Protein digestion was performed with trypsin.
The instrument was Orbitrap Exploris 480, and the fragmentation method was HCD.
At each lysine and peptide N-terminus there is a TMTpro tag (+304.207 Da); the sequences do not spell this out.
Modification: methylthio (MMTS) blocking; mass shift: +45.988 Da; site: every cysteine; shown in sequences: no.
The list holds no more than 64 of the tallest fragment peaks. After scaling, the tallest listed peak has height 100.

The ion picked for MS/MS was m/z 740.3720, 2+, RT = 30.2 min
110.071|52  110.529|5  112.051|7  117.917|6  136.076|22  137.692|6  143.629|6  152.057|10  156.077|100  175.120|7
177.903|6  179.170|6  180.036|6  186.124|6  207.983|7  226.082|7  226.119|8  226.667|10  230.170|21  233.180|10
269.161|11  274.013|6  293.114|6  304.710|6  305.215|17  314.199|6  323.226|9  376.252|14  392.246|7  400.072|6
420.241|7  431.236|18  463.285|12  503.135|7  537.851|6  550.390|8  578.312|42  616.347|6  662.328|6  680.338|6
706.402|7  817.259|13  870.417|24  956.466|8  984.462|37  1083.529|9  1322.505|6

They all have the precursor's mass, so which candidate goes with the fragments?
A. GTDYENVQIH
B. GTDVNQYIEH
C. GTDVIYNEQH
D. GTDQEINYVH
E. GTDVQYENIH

Select A (GTDYENVQIH). Looking at matched b and y ions, we get 7 for A, 3 for B, 3 for C, 3 for D and 4 for E.

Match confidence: 99%
Fragment matches: 110.07 immonium H, 136.08 immonium Y, 156.08 y1+, 269.16 y2+, 293.11 internal YE, 305.22 tag ion, 463.29 b2+, 578.31 b3+, 870.42 b5+, 956.47 a6+, 984.46 b6+, 1083.53 b7+